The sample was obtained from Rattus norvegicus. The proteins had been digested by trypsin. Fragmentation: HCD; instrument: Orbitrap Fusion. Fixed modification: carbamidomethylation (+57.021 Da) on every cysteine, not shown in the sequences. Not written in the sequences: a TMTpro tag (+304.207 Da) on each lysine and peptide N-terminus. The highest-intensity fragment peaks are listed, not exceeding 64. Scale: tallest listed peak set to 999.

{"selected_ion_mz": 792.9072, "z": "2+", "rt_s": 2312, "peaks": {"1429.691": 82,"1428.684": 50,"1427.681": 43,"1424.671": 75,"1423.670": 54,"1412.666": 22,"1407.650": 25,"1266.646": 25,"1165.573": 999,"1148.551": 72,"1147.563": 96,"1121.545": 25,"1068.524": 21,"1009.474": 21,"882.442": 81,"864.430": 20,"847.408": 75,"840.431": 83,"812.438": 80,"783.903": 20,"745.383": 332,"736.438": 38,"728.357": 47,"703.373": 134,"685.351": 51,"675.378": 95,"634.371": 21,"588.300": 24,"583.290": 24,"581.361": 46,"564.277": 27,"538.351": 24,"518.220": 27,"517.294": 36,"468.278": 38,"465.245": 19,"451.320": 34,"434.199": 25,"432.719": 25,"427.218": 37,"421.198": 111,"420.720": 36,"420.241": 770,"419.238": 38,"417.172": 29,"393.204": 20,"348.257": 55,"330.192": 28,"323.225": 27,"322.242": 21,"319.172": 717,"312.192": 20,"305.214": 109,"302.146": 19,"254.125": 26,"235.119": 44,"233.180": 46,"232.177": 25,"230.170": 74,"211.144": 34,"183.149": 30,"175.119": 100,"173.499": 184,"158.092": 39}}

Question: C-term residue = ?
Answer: Arginine, R.

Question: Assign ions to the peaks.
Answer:
* 175.119 = y1
* 319.172 = y3
* 434.199 = y4
* 745.383 = y7
* 882.442 = y8
* 1068.524 = y9
* 1165.573 = y10
* 583.290 = y10++
* 420.241 = b1
* 517.294 = b2
* 703.373 = b3
* 840.431 = b4
* 1266.646 = b8
* 158.092 = y1-NH3
* 302.146 = y3-NH3
* 417.172 = y4-NH3
* 518.220 = y5-NH3
* 728.357 = y7-NH3
* 864.430 = y8-H2O
* 432.719 = y8-H2O++
* 1147.563 = y10-H2O
* 1148.551 = y10-NH3
* 675.378 = a3
* 812.438 = a4
* 783.903 = parent-H2O++
* 183.149 = PL-CO internal
* 211.144 = PL internal
* 235.119 = HP internal
* 312.192 = PLT internal
* 421.198 = PWH internal
* 427.218 = PLTD internal
* 305.214 = tag ion

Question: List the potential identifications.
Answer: DPWHPLTDGSR (confidence 0.99)

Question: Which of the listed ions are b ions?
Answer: b1, b2, b3, b4 and b8.

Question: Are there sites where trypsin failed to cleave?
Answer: Zero missed sites.

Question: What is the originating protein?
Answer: Chronophin (Pdxp, Q8VD52), residues 175 to 185.

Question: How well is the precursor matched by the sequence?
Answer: Theoretical m/z = 792.9081, thus error = -1.2 ppm.